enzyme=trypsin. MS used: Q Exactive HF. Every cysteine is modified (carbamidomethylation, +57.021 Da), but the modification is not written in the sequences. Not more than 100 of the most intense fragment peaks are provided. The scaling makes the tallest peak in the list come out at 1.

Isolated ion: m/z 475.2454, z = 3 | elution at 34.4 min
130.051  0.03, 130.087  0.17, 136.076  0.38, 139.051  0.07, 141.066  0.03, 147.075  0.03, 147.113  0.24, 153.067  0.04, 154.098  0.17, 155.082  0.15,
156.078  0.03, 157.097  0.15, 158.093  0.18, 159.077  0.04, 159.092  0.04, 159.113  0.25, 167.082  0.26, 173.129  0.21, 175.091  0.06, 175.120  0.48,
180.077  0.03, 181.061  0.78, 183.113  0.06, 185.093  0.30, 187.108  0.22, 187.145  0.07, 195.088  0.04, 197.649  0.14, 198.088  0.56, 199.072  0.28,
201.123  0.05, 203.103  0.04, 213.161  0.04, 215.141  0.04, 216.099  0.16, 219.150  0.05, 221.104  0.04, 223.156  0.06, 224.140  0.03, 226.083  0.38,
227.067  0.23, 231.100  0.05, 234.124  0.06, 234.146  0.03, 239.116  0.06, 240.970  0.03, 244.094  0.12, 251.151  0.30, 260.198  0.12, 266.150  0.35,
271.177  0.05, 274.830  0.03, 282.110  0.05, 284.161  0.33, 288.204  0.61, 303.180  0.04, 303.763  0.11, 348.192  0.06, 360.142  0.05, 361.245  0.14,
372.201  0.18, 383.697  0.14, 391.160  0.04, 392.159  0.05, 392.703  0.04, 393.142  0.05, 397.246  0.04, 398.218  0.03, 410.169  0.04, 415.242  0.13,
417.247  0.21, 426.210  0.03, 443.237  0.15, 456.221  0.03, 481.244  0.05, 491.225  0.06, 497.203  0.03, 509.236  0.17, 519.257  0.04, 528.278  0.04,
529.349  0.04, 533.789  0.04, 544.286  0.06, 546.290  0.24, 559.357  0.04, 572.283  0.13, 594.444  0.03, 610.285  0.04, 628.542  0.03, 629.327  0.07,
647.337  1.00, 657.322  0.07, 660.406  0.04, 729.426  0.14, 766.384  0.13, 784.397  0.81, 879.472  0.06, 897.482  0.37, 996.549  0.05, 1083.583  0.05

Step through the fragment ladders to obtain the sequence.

The neutral mass calculated from the precursor m/z 475.2454 and charge 3+ is 1422.714 Da.

y series, C-terminal residue first, counted from water plus a proton (19.018):
y1 175.120: +156.102 = R
y2 288.204: +113.084 = L/I
y3 417.247: +129.043 = E
y4 546.290: +129.043 = E
y5 647.337: +101.047 = T
y6 784.397: +137.060 = H
y7 897.482: +113.085 = L/I
y8 996.549: +99.067 = V
y9 1083.583: +87.034 = S
Taking the last y ion from MH+ leaves 340.14 = a gap (residues unknown)

Putting the steps together: (340.14 Da)SVLHTEELR. This is not a full sequence. Any L could be I.

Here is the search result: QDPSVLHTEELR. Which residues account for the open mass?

QDP accounts for the 340.14 gap (calc. 340.138).
The whole peptide comes to 1422.710 Da, against 1422.714 measured.

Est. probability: 99%
Peaks accounted for: {"y1-NH3": 158.093, "y1": 175.120, "a2": 216.099, "b2-H2O": 226.083, "b2-NH3": 227.067, "b2": 244.094, "PSV-H2O internal": 266.150, "y2-NH3": 271.177, "PSV internal": 284.161, "y2": 288.204, "TEE internal": 360.142, "y6-H2O++": 383.697, "y6++": 392.703, "PSVL internal": 397.246, "b4-H2O": 410.169, "y3": 417.247, "LHTE internal": 481.244, "HTEE internal": 497.203, "b5-H2O": 509.236, "y4-H2O": 528.278, "y4": 546.290, "y5-H2O": 629.327, "y5": 647.337, "y6-H2O": 766.384, "y6": 784.397, "y7-H2O": 879.472, "y7": 897.482, "y8": 996.549, "y9": 1083.583}